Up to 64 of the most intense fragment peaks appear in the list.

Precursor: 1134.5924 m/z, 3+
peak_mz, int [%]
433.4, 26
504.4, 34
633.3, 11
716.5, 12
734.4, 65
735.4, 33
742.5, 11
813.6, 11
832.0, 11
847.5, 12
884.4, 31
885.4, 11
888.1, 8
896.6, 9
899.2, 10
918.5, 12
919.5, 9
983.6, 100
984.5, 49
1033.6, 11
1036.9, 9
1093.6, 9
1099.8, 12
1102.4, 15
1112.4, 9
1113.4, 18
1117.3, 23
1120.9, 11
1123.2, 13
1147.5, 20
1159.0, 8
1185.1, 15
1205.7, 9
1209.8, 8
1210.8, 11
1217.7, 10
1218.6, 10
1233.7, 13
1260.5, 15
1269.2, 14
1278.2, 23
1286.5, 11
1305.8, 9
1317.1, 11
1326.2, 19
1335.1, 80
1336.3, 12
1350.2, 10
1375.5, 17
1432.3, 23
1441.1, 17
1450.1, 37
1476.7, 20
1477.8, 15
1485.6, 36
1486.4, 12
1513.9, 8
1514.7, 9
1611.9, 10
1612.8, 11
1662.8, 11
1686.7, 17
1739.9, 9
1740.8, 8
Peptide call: [+229.1629]-ALQSLAAVFSSSGYQGETDLNDAITEAGK[+229.1629]
Match confidence: 0.99
Modifications: a TMT 6/10/11-plex tag on the N-terminus and a TMT 6/10/11-plex tag on K29; Theoretical neutral mass: 3400.7404 Da; Explained intensity: 70%; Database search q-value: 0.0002; Source protein: Sorting nexin-9 (Snx9, Q91VH2); Protein positions: 441-469; Neutral mass: 3400.755 Da; Stretches of unproven order: A1-L5, F9-S10, S11-Y14
Annotated peaks: 433.4 -> y2 | 504.4 -> y3 | 633.3 -> y4 | 734.4 -> y5 | 847.5 -> y6 | 918.5 -> y7 | 1033.6 -> y8 | 1147.5 -> y9 | 1260.5 -> y10 | 1375.5 -> y11 | 1476.7 -> y12 | 1662.8 -> y14 | 832.0 -> y14^2+ | 742.5 -> b5 | 813.6 -> b6 | 884.4 -> b7 | 983.6 -> b8 | 1217.7 -> b10 | 1611.9 -> b14 | 1739.9 -> b15 | 899.2 -> b16^2+ | 1185.1 -> b21^2+ | 1278.2 -> b23^2+ | 1335.1 -> b24^2+ | 1450.1 -> b26^2+ | 1485.6 -> b27^2+ | 1513.9 -> b28^2+ | 1233.7 -> b22-H2O^2+ | 1269.2 -> b23-H2O^2+ | 735.4 -> y5 iso1 | 885.4 -> b7 iso1 | 984.5 -> b8 iso1 | 1477.8 -> y12 iso1 | 1612.8 -> b14 iso1 | 1740.8 -> b15 iso1

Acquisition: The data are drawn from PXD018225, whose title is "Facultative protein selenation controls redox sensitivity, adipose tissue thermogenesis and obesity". This sample is of Mus musculus origin. The peptides result from digestion with trypsin. Instrument: LTQ Orbitrap Velos, CID. Fragments were measured at unit resolution, so match them within 0.5 m/z.